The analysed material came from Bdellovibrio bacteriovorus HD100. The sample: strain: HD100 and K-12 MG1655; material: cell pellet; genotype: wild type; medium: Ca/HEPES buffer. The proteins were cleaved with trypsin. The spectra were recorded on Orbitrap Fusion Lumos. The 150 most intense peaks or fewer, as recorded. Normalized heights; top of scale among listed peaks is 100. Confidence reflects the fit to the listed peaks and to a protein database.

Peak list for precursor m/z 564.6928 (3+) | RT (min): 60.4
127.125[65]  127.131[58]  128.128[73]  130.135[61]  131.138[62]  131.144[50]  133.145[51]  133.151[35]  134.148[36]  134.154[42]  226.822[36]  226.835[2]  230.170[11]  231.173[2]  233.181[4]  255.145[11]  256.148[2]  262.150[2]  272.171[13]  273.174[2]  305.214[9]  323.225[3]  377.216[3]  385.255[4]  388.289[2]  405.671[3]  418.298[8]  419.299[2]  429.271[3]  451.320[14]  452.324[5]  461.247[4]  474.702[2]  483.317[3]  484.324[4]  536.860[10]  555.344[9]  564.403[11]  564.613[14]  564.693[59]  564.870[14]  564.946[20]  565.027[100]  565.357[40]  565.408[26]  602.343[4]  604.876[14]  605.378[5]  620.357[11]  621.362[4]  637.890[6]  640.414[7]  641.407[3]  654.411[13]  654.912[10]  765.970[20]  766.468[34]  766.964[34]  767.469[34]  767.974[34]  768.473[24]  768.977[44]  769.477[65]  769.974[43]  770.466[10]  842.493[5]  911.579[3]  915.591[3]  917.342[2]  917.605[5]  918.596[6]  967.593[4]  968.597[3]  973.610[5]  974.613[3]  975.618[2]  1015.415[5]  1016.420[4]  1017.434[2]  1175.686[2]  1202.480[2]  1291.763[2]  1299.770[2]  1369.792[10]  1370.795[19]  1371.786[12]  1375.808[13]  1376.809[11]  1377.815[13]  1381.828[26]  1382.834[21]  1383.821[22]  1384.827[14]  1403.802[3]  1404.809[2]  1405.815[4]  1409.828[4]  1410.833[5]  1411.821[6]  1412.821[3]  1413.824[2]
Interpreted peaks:
- y2+ +PR, 272.171
- y3+ +I, 385.255
- y4+ +V, 484.324
- y6+ +GV, 640.414
- y7++ +K[+304.2071], 536.860
- y9++ +SD, 637.890
- b1+ +[+304.2071]-L, 418.298
- b3+ +SD, 620.357
- b5++ +K[+304.2071]G, 555.344
- b6++ +V, 604.876
- b7++ +V, 654.411
- y2-NH3+, 255.145
- b3-H2O+, 602.343
- prec+++, 564.693
- whole tag, 305.214
- reporter ion, 127.125
- reporter ion, 127.131
- reporter ion, 128.128
- reporter ion, 130.135
- reporter ion, 131.138
- reporter ion, 131.144
- reporter ion, 133.145
- reporter ion, 133.151
- reporter ion, 134.148
- reporter ion, 134.154
- y2-NH3+ M+1, 256.148
- y2+ M+1, 273.174
- b1+ M+1, 419.299
- prec+++ M+1, 565.027
- prec+++ M+2, 565.357
- b6++ M+1, 605.378
- b3+ M+1, 621.362
- b7++ M+1, 654.912
Candidate peptides:
  [+304.2071]-LSDK[+304.2071]GVVIPR | confident
Elemental formula: C64[13C]14H136N16[15N]4O20; Theoretical neutral mass: 1691.0591 Da; Mass error: -1.5 ppm; Matched intensity: 53%; Bonds covered: 7 of 9; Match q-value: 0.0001; Protein match: Flp pilus assembly protein TadA (TadA, Q6MRH3); Species: Bdellovibrio bacteriovorus